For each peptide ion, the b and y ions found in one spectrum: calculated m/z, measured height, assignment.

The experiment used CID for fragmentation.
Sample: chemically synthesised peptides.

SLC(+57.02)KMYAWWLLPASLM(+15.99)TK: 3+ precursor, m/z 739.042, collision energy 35
245.128	1	b4++
248.160	2	y2+
298.160	1	y5++
310.648	1	b5++
361.154	2	b3+
382.205	12	y7++
392.180	1	b6++
395.196	3	y3+
438.747	5	y8++
489.249	4	b4+
495.289	1	y9++
508.280	4	y4+
520.738	4	b8++
588.328	4	y10++
595.312	7	y5+
613.778	11	b9++
620.289	3	b5+
666.349	6	y6+
670.320	29	b10++
681.368	10	y11++
716.886	24	y12++
726.862	79	b11++
763.402	100	y7+
775.388	5	b12++
783.353	4	b6+
810.907	6	b13++
854.390	7	b7+
854.423	7	b14++
863.938	6	y14++
876.486	17	y8+
927.986	3	y15++
989.570	6	y9+
1008.001	3	y16++
1035.006	5	b17++
1040.469	5	b8+
1064.543	5	y17++
1175.649	1	y10+
1226.549	2	b9+
1339.633	4	b10+
1452.717	6	b11+
1549.769	1	b12+
1595.829	1	y13+
1726.870	1	y14+

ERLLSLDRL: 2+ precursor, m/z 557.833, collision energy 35
286.151	6	b2+
288.203	33	y2+
300.179	1	b5++
302.177	1	y5++
358.719	1	y6++
399.235	2	b3+
403.230	3	y3+
414.235	1	b7++
415.261	1	y7++
492.285	40	b8++
493.311	100	y8++
512.319	5	b4+
516.314	4	y4+
599.351	2	b5+
603.346	16	y5+
712.435	5	b6+
716.430	13	y6+
827.462	46	b7+
829.514	17	y7+
983.563	1	b8+
985.615	1	y8+

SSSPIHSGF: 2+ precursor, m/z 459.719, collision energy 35
166.086	16	y1+
175.071	27	b2+
223.108	6	y2+
224.103	1	y4++
262.103	8	b3+
305.153	3	b6++
310.140	6	y3+
329.171	20	y6++
359.156	3	b4+
372.687	84	y7++
377.180	6	b8++
416.203	7	y8++
447.199	12	y4+
472.240	3	b5+
560.283	7	y5+
609.299	9	b6+
657.336	100	y6+
696.331	1	b7+
744.367	90	y7+
753.353	12	b8+
831.400	2	y8+

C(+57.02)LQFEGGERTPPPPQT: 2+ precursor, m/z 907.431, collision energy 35
274.122	1	b2+
345.177	4	y3+
402.181	3	b3+
442.230	20	y4+
447.246	1	y8++
511.767	1	y9++
539.243	21	b9++
539.282	21	y5+
540.278	7	y10++
549.249	1	b4+
633.310	1	y12++
636.335	100	y6+
638.293	6	b11++
678.292	7	b5+
686.819	2	b12++
735.313	10	b6+
735.346	10	b13++
737.383	16	y7+
770.873	7	y14++
783.872	7	b14++
792.334	4	b7+
827.415	3	y15++
847.901	40	b15++
893.484	10	y8+
921.377	3	b8+
1022.527	3	y9+
1077.478	18	b9+
1079.548	7	y10+
1136.569	12	y11+
1178.526	99	b10+
1265.612	4	y12+
1275.579	7	b11+
1372.631	9	b12+
1412.680	5	y13+
1469.684	4	b13+
1540.739	1	y14+
1566.737	1	b14+
1653.823	1	y15+

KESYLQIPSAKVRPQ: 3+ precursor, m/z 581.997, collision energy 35
173.092	1	b3++
244.129	2	y2+
250.153	1	y4++
254.624	1	b4++
258.145	2	b2+
311.166	1	b5++
314.200	1	y5++
345.177	1	b3+
349.719	2	y6++
375.195	2	b6++
393.235	3	y7++
400.230	5	y3+
431.737	1	b7++
441.761	42	y8++
480.263	1	b8++
498.303	6	y9++
499.299	19	y4+
508.240	4	b4+
523.779	1	b9++
559.298	2	b10++
562.333	8	y10++
618.875	10	y11++
621.324	6	b5+
623.346	1	b11++
627.394	8	y5+
698.431	6	y6+
700.406	11	y12++
743.922	73	y13++
749.383	16	b6+
785.463	6	y7+
799.457	18	b14++
808.444	100	y14++
862.467	20	b7+
882.516	46	y8+
959.520	1	b8+
995.600	3	y9+
1046.552	1	b9+
1117.589	1	b10+
1123.658	1	y10+
1236.742	1	y11+
1245.684	1	b11+
1399.806	1	y12+